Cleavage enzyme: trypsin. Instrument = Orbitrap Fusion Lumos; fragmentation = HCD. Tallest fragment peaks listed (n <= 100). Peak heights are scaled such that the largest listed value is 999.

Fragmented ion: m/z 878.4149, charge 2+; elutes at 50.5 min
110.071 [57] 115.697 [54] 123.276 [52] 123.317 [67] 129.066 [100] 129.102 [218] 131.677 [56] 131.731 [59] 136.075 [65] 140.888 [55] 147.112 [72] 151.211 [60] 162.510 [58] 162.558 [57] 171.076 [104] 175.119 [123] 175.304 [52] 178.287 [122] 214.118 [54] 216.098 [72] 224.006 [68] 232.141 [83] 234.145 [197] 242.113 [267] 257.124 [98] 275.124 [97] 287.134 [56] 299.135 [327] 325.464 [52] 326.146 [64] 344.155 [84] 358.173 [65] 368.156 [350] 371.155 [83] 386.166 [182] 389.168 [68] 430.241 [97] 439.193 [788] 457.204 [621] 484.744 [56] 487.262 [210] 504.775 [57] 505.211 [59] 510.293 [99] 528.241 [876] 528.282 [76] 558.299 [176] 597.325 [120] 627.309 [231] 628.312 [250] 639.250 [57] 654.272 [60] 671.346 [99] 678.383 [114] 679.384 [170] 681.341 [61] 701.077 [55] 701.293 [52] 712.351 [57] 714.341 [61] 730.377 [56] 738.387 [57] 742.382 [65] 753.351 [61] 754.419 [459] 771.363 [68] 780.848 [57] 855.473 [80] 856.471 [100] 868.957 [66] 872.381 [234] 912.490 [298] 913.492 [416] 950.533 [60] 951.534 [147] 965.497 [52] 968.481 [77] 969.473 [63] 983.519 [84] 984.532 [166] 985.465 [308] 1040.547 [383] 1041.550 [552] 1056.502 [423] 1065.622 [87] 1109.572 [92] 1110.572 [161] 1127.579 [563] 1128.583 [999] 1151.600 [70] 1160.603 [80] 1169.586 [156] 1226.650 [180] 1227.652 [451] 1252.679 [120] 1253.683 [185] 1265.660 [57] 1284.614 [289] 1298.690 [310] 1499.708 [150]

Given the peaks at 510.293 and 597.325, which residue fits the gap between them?
The spacing comes out at 87.032. That corresponds to serine (S), residue mass 87.032.

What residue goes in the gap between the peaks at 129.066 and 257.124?
The match is glutamine (Q): gap 128.058, residue mass 128.059.

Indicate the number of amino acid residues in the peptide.
A total of 16 residues.

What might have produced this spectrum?
AGQSQDLALC[Carbamidomethyl]DSYISK (prob. 0.99)

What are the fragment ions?
b2 129.066 | y1-H2O 129.102 | imm. Y 136.075 | y1 147.112 | y2 234.145 | b3 257.124 | b4-H2O 326.146 | b4 344.155 | y4 510.293 | y5 597.325 | y6 712.351 | b8-H2O 753.351 | b8 771.363 | y7 872.381 | y8 985.465 | y9 1056.502 | y10 1169.586 | y11 1284.614 | y13 1499.708